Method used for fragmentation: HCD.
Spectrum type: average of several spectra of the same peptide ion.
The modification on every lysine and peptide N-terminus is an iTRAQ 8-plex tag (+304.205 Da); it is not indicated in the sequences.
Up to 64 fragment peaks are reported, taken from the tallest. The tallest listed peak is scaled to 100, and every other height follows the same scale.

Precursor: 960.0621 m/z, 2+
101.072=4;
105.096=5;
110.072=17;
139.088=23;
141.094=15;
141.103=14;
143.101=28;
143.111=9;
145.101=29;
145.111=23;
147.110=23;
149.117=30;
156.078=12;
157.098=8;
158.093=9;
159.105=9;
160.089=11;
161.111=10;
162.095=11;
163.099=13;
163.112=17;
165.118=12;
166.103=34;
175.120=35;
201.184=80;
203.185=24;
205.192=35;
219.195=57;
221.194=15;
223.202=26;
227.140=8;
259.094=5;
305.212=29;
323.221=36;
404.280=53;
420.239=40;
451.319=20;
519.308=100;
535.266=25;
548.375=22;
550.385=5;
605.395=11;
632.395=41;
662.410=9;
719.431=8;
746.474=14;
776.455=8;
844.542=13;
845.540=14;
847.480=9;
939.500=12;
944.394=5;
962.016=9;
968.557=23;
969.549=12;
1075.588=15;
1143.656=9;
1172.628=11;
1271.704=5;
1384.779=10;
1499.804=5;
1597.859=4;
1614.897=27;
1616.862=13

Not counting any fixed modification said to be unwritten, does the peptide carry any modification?
None to report.

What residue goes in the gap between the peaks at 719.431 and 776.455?
It works out to 57.024, which fits glycine (G) (residue mass 57.021).

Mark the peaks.
* 451.319 = y1+
* 548.375 = y2+
* 605.395 = y3+
* 662.410 = y4+
* 719.431 = y5+
* 776.455 = y6+
* 847.480 = y7+
* 1075.588 = y9+
* 404.280 = b1+
* 519.308 = b2+
* 632.395 = b3+
* 844.542 = b5+
* 1143.656 = b8+
* 305.212 = cleaved tag

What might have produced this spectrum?
VDILVNNAGGGGPK
Probability: 99%

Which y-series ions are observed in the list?
y1, y2, y3, y4, y5, y6, y7 and y9.

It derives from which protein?
7alpha-hydroxysteroid dehydrogenase (hdhA, P0AET8), residues 89 to 102.